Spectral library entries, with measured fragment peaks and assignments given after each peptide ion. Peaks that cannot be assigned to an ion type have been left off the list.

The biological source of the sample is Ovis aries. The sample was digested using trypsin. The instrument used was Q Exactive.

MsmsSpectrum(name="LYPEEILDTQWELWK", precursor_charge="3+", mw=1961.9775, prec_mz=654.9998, Mz=[136.076, 147.113, 159.092, 199.108, 215.139, 227.103, 229.118, 243.133, 249.159, 259.092, 277.155, 298.120, 300.171, 315.180, 316.129, 316.166, 333.192, 356.145, 429.213, 446.278, 469.230, 575.320, 582.313, 632.293, 697.344, 745.374, 761.397, 872.435, 889.458, 1087.515, 1105.533, 1218.619], i=[84, 22, 51, 29, 8, 59, 3, 3, 63, 3, 5, 3, 4, 3, 23, 7, 42, 100, 11, 23, 54, 25, 13, 4, 19, 12, 54, 17, 14, 4, 18, 4], ann=["Imm-Y", "y1", "Imm-W", "int(PE-CO)", "int(EI-CO)", "int(PE)", "int(LD)", "int(EI)", "a2", "int(EE)", "b2", "int(WE-H2O)", "int(LW)", "y2-H2O", "int(WE)", "y2-NH3", "y2", "int(PEE)", "int(WEL)", "y3", "int(PEEI)", "y4", "int(PEEIL)", "b5", "int(PEEILD)", "b6", "y5", "y6-NH3", "y6", "y8-H2O", "y8", "y9"])
Assignment confidence: 0.99